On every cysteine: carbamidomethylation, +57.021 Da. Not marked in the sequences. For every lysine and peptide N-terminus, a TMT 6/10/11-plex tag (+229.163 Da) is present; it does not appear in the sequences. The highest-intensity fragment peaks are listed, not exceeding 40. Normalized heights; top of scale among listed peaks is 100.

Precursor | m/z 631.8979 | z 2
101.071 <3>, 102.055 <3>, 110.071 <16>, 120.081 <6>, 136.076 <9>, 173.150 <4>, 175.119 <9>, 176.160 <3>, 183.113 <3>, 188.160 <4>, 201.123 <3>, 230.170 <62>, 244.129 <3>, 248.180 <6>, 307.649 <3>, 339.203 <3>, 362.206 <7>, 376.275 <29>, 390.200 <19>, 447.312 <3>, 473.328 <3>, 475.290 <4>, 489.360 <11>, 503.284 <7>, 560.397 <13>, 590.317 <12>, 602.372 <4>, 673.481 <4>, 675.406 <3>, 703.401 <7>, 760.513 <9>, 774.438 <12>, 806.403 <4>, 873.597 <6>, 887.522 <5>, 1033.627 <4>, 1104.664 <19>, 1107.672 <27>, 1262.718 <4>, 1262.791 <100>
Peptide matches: {"CISIALK": "99%"}
Mods: only the fixed ones | Formula: C51[13C]8H105N11[15N]2O14S | Monoisotopic mass: 1261.7834 Da | Matched intensity: 68% | Backbone bonds with an ion: 6 of 6 | Protein match: DnaJ homolog subfamily B member 12 (DNAJB12, Q9NXW2) | Position in protein: 11-17 | Precursor neutral mass: 1261.781 Da | Order taken from the database: none
Labelled peaks: p (1262.791), intact tag (230.170), y1 (376.275), b1 (390.200), y3 (560.397), b3 (590.317), b5 (774.438), y2 (489.360), y5 (760.513), a1 (362.206), b4 (703.401), b2 (503.284), y6 (873.597), b6 (887.522), y4 (673.481), a2 (475.290), a4 (675.406)

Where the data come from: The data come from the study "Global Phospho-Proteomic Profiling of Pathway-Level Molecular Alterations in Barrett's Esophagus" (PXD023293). Sample origin: Homo sapiens. Sample details: material: esophageal biopsy; multiplexed: Barrett's esophagus, paired adjacent normal and non-Barrett's control biopsies. Protease: trypsin. Acquired on Q Exactive HF-X. Processing: isotope clusters collapsed and converted to charge 1; other peaks left as measured.